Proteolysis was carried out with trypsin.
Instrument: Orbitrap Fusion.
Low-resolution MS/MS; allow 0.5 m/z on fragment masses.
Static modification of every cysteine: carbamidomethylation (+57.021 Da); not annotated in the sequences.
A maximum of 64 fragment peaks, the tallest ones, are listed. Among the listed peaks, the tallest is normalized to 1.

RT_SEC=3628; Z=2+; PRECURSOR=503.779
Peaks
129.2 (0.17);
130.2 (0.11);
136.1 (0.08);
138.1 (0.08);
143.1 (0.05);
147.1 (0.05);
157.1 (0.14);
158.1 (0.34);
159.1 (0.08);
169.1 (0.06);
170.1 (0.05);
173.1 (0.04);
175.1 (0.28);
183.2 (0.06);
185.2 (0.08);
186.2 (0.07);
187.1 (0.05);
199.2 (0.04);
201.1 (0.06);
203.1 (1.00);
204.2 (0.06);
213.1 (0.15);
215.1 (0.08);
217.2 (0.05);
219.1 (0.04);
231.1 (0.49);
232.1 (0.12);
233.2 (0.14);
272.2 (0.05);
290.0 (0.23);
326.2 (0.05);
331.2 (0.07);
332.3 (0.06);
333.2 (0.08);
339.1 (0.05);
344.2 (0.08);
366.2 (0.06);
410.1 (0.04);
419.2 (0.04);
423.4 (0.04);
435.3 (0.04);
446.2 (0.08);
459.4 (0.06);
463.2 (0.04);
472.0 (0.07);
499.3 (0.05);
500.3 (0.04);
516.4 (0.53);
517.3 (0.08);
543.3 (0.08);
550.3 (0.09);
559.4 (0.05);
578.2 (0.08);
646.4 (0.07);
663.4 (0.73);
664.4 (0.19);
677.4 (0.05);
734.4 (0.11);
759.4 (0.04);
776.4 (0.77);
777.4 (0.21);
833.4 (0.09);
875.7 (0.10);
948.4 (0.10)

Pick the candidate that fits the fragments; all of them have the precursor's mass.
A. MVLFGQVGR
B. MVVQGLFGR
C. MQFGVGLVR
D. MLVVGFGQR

(A)

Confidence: near certain
Peak annotations: {"175.1": "y1", "331.2": "y3", "459.4": "y4", "516.4": "y5", "663.4": "y6", "776.4": "y7", "875.7": "y8", "231.1": "b2", "344.2": "b3", "157.1": "y1-18", "158.1": "y1-17", "215.1": "y2-17", "499.3": "y5-17", "646.4": "y6-17", "759.4": "y7-17", "213.1": "b2-18", "326.2": "b3-18", "203.1": "a2", "517.3": "y5 iso1", "664.4": "y6 iso1", "777.4": "y7 iso1"}